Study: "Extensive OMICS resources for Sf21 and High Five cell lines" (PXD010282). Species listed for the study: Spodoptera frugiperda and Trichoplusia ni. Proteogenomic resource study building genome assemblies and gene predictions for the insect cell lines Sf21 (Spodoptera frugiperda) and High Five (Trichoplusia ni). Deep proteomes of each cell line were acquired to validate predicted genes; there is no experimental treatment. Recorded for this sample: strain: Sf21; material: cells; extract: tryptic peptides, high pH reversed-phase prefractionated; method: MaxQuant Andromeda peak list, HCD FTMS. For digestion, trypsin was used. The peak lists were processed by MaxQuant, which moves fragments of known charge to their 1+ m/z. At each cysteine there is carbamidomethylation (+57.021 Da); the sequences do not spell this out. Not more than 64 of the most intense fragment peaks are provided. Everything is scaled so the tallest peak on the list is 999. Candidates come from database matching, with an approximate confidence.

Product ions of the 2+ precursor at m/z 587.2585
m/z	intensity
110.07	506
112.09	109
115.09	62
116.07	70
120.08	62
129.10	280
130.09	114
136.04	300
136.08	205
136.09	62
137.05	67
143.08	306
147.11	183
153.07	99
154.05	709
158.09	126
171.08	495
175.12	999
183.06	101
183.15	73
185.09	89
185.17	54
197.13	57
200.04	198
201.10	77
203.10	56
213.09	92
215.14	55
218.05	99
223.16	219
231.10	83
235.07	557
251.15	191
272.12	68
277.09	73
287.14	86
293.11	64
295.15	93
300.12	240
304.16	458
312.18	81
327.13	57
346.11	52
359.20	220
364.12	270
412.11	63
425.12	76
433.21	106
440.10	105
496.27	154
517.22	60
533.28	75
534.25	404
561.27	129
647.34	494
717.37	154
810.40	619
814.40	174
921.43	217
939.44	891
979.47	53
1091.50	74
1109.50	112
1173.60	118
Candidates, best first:
  SM(ox)EYLTEER (prob. 99%)
Mods: oxidation on M2; Formula: C48H76N12O20S; Explained intensity: 55%; Backbone bonds with an ion: 7 of 8; Neutral mass: 1172.502 Da
Peak identities: y1 +R = 175.12; y2 +E = 304.16; y3 +E = 433.21; y4 +T = 534.25; y5 +L = 647.34; y6 +Y = 810.40; y7 +E = 939.44; b2 +SM(ox) = 235.07; b3 +E = 364.12; y1-NH3 = 158.09; y2-NH3 = 287.14; y4-NH3 = 517.22; y7-H2O = 921.43; b2-CH4SO = 171.08; b3-CH4SO = 300.12; b3-H2O = 346.11; internal LT-H2O = 197.13; internal TE-CO = 203.10; internal TE-H2O = 213.09; internal LT = 215.14; internal TE = 231.10; internal M(ox)E = 277.09; internal EY = 293.11; Imm-R-NH3 = 112.09; Imm-Y = 136.08